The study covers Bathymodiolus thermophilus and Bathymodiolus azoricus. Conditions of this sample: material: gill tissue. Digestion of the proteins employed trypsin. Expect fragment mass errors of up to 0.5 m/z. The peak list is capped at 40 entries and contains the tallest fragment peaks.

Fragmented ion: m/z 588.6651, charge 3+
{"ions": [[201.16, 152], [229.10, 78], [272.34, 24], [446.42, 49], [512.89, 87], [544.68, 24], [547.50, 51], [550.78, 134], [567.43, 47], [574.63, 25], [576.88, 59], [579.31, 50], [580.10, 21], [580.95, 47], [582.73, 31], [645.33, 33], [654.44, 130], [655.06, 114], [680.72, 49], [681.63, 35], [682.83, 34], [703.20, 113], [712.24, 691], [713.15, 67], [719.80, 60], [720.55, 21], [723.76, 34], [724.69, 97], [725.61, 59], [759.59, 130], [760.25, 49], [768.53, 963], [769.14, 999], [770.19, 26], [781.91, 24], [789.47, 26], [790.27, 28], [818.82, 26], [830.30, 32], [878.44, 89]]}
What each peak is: {"768.53": "y13++", "712.24": "y12++", "201.16": "a2+", "759.59": "y13-H2O++", "654.44": "y11++", "703.20": "y12-H2O++ or y12-NH3++", "512.89": "y13+++", "229.10": "b2+", "547.50": "y9++", "446.42": "y7++"}
Likeliest peptide: DLLDTISDKDKIIFK (90%)
Modifications: none; Calculated mass: 1762.9717 Da; Error: +1.0 ppm; Matched intensity: 51%; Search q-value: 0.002; Measured neutral mass: 1762.973 Da; Stretches of unproven order: D1-L2, T5-I6, S7-D8, K9-K15